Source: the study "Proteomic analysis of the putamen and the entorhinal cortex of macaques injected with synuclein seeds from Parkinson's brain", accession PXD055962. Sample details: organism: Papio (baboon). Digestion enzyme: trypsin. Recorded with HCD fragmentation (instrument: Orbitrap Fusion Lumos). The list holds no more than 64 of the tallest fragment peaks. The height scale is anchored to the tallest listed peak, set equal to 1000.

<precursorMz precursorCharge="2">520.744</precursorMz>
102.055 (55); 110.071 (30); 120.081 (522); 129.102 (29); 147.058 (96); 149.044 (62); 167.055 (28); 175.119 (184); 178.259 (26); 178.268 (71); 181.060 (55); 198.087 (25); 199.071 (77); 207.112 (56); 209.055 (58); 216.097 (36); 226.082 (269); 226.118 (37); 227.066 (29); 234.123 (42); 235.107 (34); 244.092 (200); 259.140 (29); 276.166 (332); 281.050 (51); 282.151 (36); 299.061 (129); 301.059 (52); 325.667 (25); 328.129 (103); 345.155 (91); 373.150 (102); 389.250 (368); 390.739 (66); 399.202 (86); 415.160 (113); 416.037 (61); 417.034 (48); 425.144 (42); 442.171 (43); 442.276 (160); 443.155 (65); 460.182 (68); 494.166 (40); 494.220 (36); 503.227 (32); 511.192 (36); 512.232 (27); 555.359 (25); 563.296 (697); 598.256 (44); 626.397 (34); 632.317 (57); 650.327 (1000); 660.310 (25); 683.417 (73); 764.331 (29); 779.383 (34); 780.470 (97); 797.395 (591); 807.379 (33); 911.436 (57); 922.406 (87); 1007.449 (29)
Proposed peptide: ENFSC(pam)LTR (90%)
Modifications: propionamide on C5 | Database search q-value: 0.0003 | Source protein: Malate dehydrogenase (MDH1, A0A2I3MVX8) | Measured neutral mass: 1039.473 Da
Peaks accounted for:
175.119	y1
276.166	y2
389.250	y3
563.296	y4
282.151	y4 2+
650.327	y5
325.667	y5 2+
797.395	y6
399.202	y6 2+
911.436	y7
244.092	b2
259.140	y2-NH3
632.317	y5-H2O
779.383	y6-H2O
226.082	b2-H2O
227.066	b2-NH3
373.150	b3-H2O
460.182	b4-H2O
102.055	a1
216.097	a2
512.232	precursor-NH3 2+
207.112	int(FS-CO)
235.107	int(FS)
120.081	immonium F